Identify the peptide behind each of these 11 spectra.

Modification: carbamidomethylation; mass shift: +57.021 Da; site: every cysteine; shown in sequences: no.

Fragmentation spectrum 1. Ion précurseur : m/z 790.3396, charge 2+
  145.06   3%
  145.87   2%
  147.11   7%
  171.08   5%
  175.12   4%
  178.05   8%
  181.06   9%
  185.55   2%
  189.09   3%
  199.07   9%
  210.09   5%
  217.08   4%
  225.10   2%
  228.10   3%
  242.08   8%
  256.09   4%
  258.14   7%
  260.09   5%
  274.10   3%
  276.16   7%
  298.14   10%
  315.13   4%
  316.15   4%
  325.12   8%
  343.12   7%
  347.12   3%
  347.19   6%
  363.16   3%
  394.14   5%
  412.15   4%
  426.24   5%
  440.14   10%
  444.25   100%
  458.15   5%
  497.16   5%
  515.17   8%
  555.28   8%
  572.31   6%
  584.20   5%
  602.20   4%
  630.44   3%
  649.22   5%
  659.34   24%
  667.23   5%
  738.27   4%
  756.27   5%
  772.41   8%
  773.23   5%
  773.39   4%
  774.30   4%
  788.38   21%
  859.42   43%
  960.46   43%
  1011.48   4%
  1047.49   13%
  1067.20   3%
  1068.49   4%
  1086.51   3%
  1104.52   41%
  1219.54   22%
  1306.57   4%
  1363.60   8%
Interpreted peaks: int SG = 145.06 | y1 = 147.11 | a2 = 189.09 | b2-18 = 199.07 | b2 = 217.08 | int GSD-18 = 242.08 | b3-18 = 256.09 | y2-18 = 258.14 | int GSD = 260.09 | b3 = 274.10 | y2 = 276.16 | int PAE = 298.14 | b4-18 = 343.12 | int SGSD = 347.12 | y3 = 347.19 | y4-18 = 426.24 | y4 = 444.25 | b5-18 = 458.15 | b6-18 = 515.17 | y5-17 = 555.28 | y5 = 572.31 | b7-18 = 602.20 | y6 = 659.34 | b9-18 = 774.30 | y7 = 788.38 | y8 = 859.42 | y9 = 960.46 | y10 = 1047.49 | y11-18 = 1086.51 | y11 = 1104.52 | y12 = 1219.54 | y13 = 1306.57 | y14 = 1363.60
Sequences that fit:
#1 ESGSDGSTAESQPAEK (0.99)

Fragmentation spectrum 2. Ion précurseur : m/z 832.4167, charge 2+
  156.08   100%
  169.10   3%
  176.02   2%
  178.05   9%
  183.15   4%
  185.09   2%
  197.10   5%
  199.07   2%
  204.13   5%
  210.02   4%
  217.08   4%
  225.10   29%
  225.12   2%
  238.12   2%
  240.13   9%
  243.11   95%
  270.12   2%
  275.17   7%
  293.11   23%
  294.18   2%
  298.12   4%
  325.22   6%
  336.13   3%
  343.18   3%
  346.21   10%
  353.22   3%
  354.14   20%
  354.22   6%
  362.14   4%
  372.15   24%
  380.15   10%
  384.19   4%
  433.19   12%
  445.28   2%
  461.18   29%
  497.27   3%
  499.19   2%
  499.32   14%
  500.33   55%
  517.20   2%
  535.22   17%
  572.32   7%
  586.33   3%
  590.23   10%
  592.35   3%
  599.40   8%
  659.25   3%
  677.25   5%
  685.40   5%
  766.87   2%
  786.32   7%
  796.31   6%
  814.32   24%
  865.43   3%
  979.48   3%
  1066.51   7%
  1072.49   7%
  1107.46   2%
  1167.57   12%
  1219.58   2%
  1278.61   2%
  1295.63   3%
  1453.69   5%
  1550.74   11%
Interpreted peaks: a2 = 183.15 | y2 = 204.13 | y3 = 275.17 | y4 = 346.21 | y5 = 445.28 | b5 = 497.27 | y6 = 592.35 | y16-18^2 = 766.87 | y9 = 865.43 | y10 = 979.48 | y11 = 1066.51 | b11 = 1072.49 | y12 = 1167.57 | b12 = 1219.58 | y13-17 = 1278.61 | y13 = 1295.63 | y15 = 1453.69 | y16 = 1550.74
Sequences that fit:
#1 LPSAQTSNGTDFVAAGK (0.90)

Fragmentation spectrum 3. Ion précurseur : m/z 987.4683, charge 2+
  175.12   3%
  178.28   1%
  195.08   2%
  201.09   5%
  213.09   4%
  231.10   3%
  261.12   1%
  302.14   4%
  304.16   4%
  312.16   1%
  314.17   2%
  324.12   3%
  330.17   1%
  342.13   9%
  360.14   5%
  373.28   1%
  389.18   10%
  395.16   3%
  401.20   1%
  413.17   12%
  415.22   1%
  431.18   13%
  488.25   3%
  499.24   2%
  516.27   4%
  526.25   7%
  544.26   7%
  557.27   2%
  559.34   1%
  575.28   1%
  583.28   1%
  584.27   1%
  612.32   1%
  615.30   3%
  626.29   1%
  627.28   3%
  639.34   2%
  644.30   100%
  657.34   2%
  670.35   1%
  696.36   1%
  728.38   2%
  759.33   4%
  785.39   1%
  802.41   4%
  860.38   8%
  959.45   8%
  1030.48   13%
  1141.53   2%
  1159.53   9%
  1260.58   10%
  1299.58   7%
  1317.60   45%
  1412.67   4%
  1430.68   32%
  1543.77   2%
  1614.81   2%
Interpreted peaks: y1 = 175.12 | int EA = 201.09 | b2-18 = 213.09 | b2 = 231.10 | int TEA = 302.14 | y2 = 304.16 | int EAI = 314.17 | b3-18 = 342.13 | b3 = 360.14 | b4-18 = 413.17 | int TEAI = 415.22 | b4 = 431.18 | a5 = 516.27 | b5-18 = 526.25 | b5 = 544.26 | y6-18 = 626.29 | y6-17 = 627.28 | b6-18 = 639.34 | y6 = 644.30 | b6 = 657.34 | b7-18 = 696.36 | y7 = 759.33 | y8 = 860.38 | y9 = 959.45 | y10 = 1030.48 | y11 = 1159.53 | y12 = 1260.58 | y13-18 = 1299.58 | y13 = 1317.60 | y14-18 = 1412.67 | y14 = 1430.68 | y15 = 1543.77 | y16 = 1614.81
Sequences that fit:
#1 ETEAILGTEAVTDPGGEER (0.99)

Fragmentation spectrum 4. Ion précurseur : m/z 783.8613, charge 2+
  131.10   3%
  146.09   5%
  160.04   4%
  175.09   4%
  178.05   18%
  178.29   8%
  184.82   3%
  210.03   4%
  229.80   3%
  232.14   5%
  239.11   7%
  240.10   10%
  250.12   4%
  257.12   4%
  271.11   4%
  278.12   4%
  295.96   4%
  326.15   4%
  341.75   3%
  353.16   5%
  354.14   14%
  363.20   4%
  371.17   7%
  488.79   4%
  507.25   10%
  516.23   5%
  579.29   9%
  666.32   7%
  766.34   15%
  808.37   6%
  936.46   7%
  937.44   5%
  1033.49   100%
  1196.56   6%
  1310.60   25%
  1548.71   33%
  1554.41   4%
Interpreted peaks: b2-18 = 239.11 | b2-17 = 240.10 | int NY-28 = 250.12 | b2 = 257.12 | int NY = 278.12 | b3-18 = 353.16 | b3-17 = 354.14 | y3 = 363.20 | b3 = 371.17 | b4-18 = 516.23 | y7 = 808.37 | y8 = 936.46 | y9 = 1033.49 | y10 = 1196.56 | y11 = 1310.60
Sequences that fit:
#1 QQNYPQTSQETSR (0.99)

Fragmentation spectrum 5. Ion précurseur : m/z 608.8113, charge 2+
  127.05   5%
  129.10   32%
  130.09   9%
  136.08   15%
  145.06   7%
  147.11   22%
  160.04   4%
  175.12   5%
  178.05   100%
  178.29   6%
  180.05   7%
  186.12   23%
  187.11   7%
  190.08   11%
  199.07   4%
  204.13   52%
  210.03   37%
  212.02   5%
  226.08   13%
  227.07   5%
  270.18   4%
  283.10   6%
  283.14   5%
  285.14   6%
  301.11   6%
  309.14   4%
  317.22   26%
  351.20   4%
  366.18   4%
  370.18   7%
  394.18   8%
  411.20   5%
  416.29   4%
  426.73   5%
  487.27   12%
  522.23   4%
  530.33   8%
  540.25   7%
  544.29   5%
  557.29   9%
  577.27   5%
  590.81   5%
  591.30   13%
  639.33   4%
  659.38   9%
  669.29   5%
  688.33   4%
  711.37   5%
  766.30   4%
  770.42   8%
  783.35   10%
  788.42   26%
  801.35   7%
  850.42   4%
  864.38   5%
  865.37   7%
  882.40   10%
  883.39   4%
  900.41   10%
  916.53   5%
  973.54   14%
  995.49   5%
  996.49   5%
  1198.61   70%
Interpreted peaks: y1-18 = 129.10 | y1-17 = 130.09 | y1 = 147.11 | y2-18 = 186.12 | y2-17 = 187.11 | y2 = 204.13 | b2-18 = 226.08 | b2-17 = 227.07 | int VLG = 270.18 | b3-18 = 283.10 | b3 = 301.11 | y3 = 317.22 | b4-18 = 411.20 | y4 = 416.29 | y9^2 = 487.27 | y5 = 530.33 | b5-18 = 540.25 | y10^2 = 544.29 | y6 = 659.38 | b6-18 = 669.29 | y7-18 = 770.42 | y7 = 788.42 | b7 = 801.35 | b8-18 = 882.40 | b8-17 = 883.39 | b8 = 900.41 | y8 = 916.53 | y9 = 973.54 | b9-18 = 995.49 | b9-18+i = 996.49
Sequences that fit:
#1 ENGKEENVLGK (0.99)

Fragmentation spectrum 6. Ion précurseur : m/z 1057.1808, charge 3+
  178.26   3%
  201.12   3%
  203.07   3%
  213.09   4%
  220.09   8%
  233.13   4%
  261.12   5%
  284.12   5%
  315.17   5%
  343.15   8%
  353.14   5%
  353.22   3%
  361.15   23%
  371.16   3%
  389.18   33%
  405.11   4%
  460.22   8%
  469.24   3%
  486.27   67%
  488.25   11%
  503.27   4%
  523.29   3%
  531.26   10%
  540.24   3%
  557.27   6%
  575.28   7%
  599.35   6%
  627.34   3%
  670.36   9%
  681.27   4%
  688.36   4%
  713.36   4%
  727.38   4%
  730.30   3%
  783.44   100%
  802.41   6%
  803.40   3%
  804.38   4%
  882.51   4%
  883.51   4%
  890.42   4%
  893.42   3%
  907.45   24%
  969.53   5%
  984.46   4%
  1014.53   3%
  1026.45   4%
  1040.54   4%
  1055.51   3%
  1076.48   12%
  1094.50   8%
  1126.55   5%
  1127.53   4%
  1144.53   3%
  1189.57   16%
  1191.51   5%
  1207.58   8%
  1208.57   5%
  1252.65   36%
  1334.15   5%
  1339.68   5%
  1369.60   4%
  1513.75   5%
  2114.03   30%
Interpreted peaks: int SL = 201.12 | int SD = 203.07 | int PD = 213.09 | int PDA = 284.12 | y3-17 = 315.17 | b3-18 = 343.15 | b3 = 361.15 | int SPDA = 371.16 | b4 = 460.22 | y5-17 = 469.24 | y5 = 486.27 | a5 = 503.27 | int PSLPGA = 523.29 | b5 = 531.26 | y6 = 599.35 | b7 = 727.38 | y8 = 783.44 | y9 = 882.51 | y9+i = 883.51 | y10 = 969.53 | b10 = 1014.53 | y13 = 1252.65 | y14 = 1339.68 | y16 = 1513.75
Sequences that fit:
#1 CSLVAPVSLSGPSDGSAASSSPDASVPSLPGANK (0.90)

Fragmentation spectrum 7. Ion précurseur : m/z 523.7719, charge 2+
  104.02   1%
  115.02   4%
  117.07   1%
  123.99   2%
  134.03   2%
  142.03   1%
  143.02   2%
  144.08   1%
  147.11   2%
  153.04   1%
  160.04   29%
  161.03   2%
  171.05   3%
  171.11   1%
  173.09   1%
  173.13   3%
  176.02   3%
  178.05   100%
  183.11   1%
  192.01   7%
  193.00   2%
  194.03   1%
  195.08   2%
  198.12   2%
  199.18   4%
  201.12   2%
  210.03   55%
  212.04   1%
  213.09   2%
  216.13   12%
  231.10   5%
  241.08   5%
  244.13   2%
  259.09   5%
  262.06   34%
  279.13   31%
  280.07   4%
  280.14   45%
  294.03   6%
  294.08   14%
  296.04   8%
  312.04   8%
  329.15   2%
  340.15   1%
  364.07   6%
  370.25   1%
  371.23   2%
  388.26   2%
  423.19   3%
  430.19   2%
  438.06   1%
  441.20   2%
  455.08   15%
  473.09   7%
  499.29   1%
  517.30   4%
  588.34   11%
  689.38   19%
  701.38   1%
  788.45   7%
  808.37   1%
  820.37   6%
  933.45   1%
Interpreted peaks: y1 = 147.11 | a2 = 231.10 | b2-18 = 241.08 | b2 = 259.09 | b3-18 = 340.15 | y3-18 = 370.25 | y3-17 = 371.23 | y3 = 388.26 | b4-18 = 441.20 | y4-18 = 499.29 | y4 = 517.30 | y5 = 588.34 | y6 = 689.38 | y7 = 788.45
Sequences that fit:
#1 EEVTAEQLK (0.90)

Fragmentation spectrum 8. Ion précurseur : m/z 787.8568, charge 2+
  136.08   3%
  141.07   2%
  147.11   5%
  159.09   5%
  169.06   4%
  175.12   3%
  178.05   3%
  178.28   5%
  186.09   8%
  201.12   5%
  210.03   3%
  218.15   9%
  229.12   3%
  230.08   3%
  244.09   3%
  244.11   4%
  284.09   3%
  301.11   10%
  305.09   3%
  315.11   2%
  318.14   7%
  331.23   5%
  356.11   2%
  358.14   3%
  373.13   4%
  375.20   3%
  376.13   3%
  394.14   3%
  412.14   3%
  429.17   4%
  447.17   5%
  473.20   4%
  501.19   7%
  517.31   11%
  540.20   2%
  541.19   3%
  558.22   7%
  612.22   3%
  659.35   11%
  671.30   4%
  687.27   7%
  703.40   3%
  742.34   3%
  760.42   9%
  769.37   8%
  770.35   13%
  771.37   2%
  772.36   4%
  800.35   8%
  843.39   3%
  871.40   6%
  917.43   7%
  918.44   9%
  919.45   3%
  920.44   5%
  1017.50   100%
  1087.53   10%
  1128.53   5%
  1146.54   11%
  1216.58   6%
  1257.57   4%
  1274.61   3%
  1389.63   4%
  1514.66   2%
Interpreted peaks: y1 = 147.11 | imm(W) = 159.09 | b2-17 = 169.06 | b2 = 186.09 | y2-17 = 201.12 | y2 = 218.15 | int ND = 230.08 | int GW = 244.11 | b3-17 = 284.09 | b3 = 301.11 | int PCG = 315.11 | y3 = 331.23 | int NDQ = 358.14 | int DQE = 373.13 | b4-17 = 412.14 | b4 = 429.17 | int PCGW = 501.19 | y4 = 517.31 | b5-18 = 540.20 | b5-17 = 541.19 | b5 = 558.22 | int PCGWW = 687.27 | y6 = 760.42 | int PCGWWL = 800.35 | y7 = 920.44 | y8 = 1017.50 | y9-18 = 1128.53 | y9 = 1146.54 | y10-17 = 1257.57 | y10 = 1274.61 | y11 = 1389.63
Sequences that fit:
#1 ANDQEPCGWWLAK (0.99)

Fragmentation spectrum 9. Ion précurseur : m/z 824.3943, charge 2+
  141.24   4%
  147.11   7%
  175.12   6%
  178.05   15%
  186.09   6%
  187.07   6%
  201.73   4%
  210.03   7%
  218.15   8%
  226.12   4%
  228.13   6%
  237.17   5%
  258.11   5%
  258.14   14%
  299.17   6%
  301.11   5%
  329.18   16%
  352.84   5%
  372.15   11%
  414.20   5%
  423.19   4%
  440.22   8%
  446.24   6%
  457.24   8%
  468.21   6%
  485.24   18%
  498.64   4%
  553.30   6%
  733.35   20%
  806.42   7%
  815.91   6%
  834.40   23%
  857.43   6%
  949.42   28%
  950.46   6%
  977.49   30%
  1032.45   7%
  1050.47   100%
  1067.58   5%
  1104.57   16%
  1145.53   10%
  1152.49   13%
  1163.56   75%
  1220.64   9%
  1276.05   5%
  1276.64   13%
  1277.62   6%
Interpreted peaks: y1 = 175.12 | int AN = 186.09 | b2 = 187.07 | int NL = 228.13 | b3 = 258.11 | int ANL = 299.17 | int DAN = 301.11 | b4 = 372.15 | y4 = 446.24 | a5 = 457.24 | b5-17 = 468.21 | b5 = 485.24 | y7 = 733.35 | y8 = 834.40 | y9 = 949.42 | y10 = 1050.47 | y11 = 1163.56 | y12 = 1276.64
Sequences that fit:
#1 ADANLLTDTGTESSPR (0.99)

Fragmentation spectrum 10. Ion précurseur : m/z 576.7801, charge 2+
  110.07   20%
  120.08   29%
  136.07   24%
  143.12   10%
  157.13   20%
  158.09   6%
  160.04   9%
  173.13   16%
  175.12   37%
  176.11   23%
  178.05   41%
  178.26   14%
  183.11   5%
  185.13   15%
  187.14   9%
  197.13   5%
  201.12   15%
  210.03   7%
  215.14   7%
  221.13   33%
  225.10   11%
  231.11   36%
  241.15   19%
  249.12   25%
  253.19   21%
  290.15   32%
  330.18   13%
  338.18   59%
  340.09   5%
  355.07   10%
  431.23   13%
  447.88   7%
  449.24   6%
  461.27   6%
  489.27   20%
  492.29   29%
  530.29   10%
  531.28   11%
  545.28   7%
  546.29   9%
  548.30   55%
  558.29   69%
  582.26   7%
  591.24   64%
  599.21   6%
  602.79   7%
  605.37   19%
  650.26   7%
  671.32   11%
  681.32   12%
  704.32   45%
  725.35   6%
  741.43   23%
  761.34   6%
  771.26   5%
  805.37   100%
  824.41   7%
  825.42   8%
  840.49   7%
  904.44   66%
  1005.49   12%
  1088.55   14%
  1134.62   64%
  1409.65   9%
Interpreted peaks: imm(F) = 120.08 | y1-17 = 158.09 | y1 = 175.12 | a2 = 221.13 | b2-18 = 231.11 | b2 = 249.12 | y2 = 290.15 | b3-18 = 330.18 | b4-18 = 431.23 | b4 = 449.24 | y5 = 591.24 | y6 = 704.32 | y7 = 805.37 | y8 = 904.44 | y9 = 1005.49
Sequences that fit:
#1 FTVTIGEDDR (0.99)

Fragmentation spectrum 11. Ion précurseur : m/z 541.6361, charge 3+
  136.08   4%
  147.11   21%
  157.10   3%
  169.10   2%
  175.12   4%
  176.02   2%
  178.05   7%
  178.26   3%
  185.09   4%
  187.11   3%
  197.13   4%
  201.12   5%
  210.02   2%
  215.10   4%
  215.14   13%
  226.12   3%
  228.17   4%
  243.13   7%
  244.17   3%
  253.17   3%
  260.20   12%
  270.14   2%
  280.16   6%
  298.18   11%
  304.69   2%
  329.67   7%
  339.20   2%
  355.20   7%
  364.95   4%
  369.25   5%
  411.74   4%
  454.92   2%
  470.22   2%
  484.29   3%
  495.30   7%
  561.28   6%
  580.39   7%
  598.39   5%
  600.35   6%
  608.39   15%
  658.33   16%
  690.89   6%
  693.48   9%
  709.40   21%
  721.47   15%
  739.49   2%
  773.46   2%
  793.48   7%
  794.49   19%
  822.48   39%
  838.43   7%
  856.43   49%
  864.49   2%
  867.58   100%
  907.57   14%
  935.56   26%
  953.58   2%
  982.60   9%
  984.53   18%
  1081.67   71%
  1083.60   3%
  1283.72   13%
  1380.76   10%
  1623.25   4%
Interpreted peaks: y1 = 175.12 | a2 = 215.14 | b2 = 243.13 | int PSL-18 = 280.16 | int PSL = 298.18 | y6^2 = 329.67 | y5 = 561.28 | y6 = 658.33 | y13^2 = 690.89 | y8-18 = 838.43 | y8 = 856.43 | y9 = 984.53 | y10 = 1083.60 | y12 = 1283.72 | y13 = 1380.76
Sequences that fit:
#1 LEPSLVKPTPGMTPR (0.99)

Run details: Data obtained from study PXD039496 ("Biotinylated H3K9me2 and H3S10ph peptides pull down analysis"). The sample was obtained from Mus musculus. Digestion protease: trypsin. Tandem mass spectra were obtained on Orbitrap Fusion Lumos. Fragments with a clear isotope pattern were recalculated as singly charged ions.